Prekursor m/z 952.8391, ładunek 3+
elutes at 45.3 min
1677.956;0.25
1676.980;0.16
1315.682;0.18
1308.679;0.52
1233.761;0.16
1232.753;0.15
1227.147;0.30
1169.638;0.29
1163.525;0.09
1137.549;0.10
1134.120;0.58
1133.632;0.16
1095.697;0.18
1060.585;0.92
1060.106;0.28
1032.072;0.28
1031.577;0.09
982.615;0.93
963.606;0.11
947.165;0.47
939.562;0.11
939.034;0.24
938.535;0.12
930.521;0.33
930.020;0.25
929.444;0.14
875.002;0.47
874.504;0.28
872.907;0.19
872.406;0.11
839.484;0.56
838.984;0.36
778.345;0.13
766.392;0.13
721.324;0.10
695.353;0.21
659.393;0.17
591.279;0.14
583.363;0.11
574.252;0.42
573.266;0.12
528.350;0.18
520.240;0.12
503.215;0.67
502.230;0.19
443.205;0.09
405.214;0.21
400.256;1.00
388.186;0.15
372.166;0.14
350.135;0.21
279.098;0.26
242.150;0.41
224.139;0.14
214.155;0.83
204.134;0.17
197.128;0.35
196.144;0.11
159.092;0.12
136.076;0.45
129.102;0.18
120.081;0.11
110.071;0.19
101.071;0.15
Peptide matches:
1. QLYDAFGWQAPEFAHLPLIMKPVGK (0.99)
Modified residues: none
Molecular formula: C137H202N32O33S
Theoretical neutral mass: 2855.4833 Da
Precursor error: +4.3 ppm
Share of listed intensity explained: 74%
Cleavages seen: 15 of 24
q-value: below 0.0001
Protein: Glutamate--tRNA ligase (gltX, F0RHB1)
Location: 234-258
Taxon: Cellulophaga lytica
Observed mass: 2855.495 Da
Residues the ladder does not order: Q1-L2, F6-G7, P11-A14, P17-I19, P22-V23, G24-K25
What each peak is: 101.071 -> a1, 110.071 -> imm(H), 120.081 -> imm(F), 129.102 -> y1-H2O, 136.076 -> imm(Y), 159.092 -> imm(W), 197.128 -> internal PV, 204.134 -> y2, 214.155 -> a2, 224.139 -> b2-H2O, 242.150 -> b2, 279.098 -> internal YD, 350.135 -> internal YDA, 372.166 -> internal GWQ, 388.186 -> b3-NH3, 400.256 -> y4, 405.214 -> b3, 443.205 -> internal GWQA, 502.230 -> b4-H2O, 503.215 -> b4-NH3, 520.240 -> b4, 528.350 -> y5, 573.266 -> b5-H2O, 574.252 -> b5-NH3, 583.363 -> internal PLIMK, 591.279 -> b5, 659.393 -> y6, 695.353 -> internal PEFAHL, 721.324 -> b6-NH3, 778.345 -> b7-NH3, 838.984 -> y15++, 839.484 -> y15++ isotope, 872.406 -> b15-H2O++, 872.907 -> b15-H2O++ isotope, 874.504 -> y16++, 875.002 -> y16++ isotope, 929.444 -> b16-NH3++, 930.020 -> y17-NH3++, 930.521 -> y17-NH3++ isotope, 938.535 -> y17++, 939.034 -> y17++ isotope, 947.165 -> precursor-NH3+++, 982.615 -> y9, 1031.577 -> y18++, 1095.697 -> y10, 1163.525 -> b10-NH3, 1232.753 -> y11, 1233.761 -> y11 isotope

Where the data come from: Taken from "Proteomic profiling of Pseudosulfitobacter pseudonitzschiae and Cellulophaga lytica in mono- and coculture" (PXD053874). The study covers Cellulophaga lytica and Pseudosulfitobacter pseudonitzschiae. Sample conditions: material: cells from agar colonies; medium: RMAR agar (1.2% agar). Digestion was done with trypsin. The measurements used Orbitrap Exploris 480 as the mass spectrometer and HCD for fragmentation.